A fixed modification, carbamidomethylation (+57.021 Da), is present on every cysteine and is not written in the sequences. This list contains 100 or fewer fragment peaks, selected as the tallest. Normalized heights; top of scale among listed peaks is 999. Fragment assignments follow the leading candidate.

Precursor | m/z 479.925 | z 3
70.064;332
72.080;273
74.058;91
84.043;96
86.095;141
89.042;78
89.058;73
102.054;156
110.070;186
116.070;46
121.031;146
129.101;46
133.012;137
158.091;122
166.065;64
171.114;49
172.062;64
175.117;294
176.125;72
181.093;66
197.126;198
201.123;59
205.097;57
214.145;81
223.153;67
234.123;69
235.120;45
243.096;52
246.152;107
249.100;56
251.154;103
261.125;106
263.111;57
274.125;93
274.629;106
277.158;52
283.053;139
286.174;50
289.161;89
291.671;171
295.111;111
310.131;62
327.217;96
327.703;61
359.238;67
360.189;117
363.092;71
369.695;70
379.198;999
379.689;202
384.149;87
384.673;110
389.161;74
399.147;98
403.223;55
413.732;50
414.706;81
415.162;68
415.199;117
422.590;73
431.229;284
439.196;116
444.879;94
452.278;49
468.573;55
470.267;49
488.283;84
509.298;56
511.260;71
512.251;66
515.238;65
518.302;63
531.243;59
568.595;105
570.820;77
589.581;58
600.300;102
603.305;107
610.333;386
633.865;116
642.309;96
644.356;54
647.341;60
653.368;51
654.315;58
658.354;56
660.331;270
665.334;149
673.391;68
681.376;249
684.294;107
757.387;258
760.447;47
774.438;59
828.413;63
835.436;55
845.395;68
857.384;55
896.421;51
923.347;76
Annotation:
175.12  y1 +R
246.15  y2 +A
359.24  y3 +L
488.28  y4 +E
603.31  y5 +D
660.33  y6 +G
757.39  y7 +P
379.20  y7++
828.41  y8 +A
414.71  y8++
251.15  b2 +IH
511.26  b4 +PY
610.33  b5 +V
681.38  b6 +A
835.44  b8 +PG
158.09  y1-NH3
470.27  y4-H2O
642.31  y6-H2O
654.32  y12-NH3++
223.15  a2
235.12  internal-HP
360.19  internal-PYV
399.15  internal-PGDE
431.23  internal-PYVA
70.06  P immonium
72.08  V immonium
84.04  E-H2O immonium
86.10  L/I immonium
102.05  E immonium
110.07  H immonium
Possible peptides:
#1 IHPYVAPGDELAR (confidence 99%)
Modifications: none | Molecular formula: C65H100N18O19 | Calculated monoisotopic mass: 1436.7412 Da | Explained intensity: 48% | Cleavages seen: 10 of 12 | Measured neutral mass: 1436.753 Da | Stretches of unproven order: I1-H2, P3-Y4

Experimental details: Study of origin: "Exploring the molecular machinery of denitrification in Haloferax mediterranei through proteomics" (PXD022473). This sample is of Haloferax mediterranei ATCC 33500 origin. Conditions of this sample: strain: R-4 (ATCC 33500); material: membrane fraction (detergent micelles); genotype: wild type; treatment: anaerobic with 50 mM nitrate (denitrifying); time: 6 days anaerobic incubation; medium: 20% salt water with 0.5% yeast extract; extract: Triton X-100 solubilised membrane proteins; method: reversed-phase peptide LC, positive ESI QTOF, Auto MS/MS. Proteolysis was carried out with trypsin. Precursor fragmentation: CID.